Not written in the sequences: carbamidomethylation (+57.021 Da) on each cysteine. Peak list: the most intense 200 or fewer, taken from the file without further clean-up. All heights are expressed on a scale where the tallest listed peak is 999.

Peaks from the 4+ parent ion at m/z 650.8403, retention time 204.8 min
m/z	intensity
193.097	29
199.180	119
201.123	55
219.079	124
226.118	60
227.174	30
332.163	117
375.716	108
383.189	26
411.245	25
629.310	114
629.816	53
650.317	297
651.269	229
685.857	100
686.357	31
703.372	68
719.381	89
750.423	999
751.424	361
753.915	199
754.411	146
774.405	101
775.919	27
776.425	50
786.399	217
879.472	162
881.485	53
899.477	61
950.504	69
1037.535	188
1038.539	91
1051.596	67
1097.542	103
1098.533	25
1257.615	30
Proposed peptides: {"IIGQSSDSIESILGYSAEPELVHR": 0.90}
PTMs: none | Elemental formula: C113H182N30O40 | Calculated mass: 2599.3130 Da | Precursor error: +7.3 ppm | Matched intensity: 55% | Backbone bonds with an ion: 8 of 23 | Protein match: Glutamate 5-kinase (proB, A0A1Y3KKG8) | Position in protein: 343-366 | Taxon: Pseudomonas putida | Neutral mass: 2599.332 Da | Residues the ladder does not order: G3-I12, G14-Y15, P19-L21, V22-R24
Explained peaks: 411.25 [y3]; 750.42 [y6]; 375.72 [y6 2+]; 879.47 [y7]; 950.50 [y8]; 1037.54 [y9]; 1257.62 [y11]; 629.31 [y11 2+]; 685.86 [y12 2+]; 227.17 [b2]; 199.18 [a2]; 201.12 [int. SI]; 629.82 [y11 2+ isotope]; 686.36 [y12 2+ isotope]; 751.42 [y6 isotope]; 1038.54 [y9 isotope]

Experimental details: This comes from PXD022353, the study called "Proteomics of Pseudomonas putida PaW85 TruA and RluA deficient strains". Sample organism: Pseudomonas putida KT2440. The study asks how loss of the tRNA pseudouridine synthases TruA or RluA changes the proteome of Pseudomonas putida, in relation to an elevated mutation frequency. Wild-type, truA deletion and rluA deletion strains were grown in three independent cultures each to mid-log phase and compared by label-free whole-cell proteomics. The sample: strain: PaW85 (KT2440 isogenic); material: whole cells; genotype: wild type; medium: M9 glucose + casamino acids; time: mid-log phase. Peptides were generated by digestion with trypsin. Acquisition instrument: LTQ Orbitrap XL.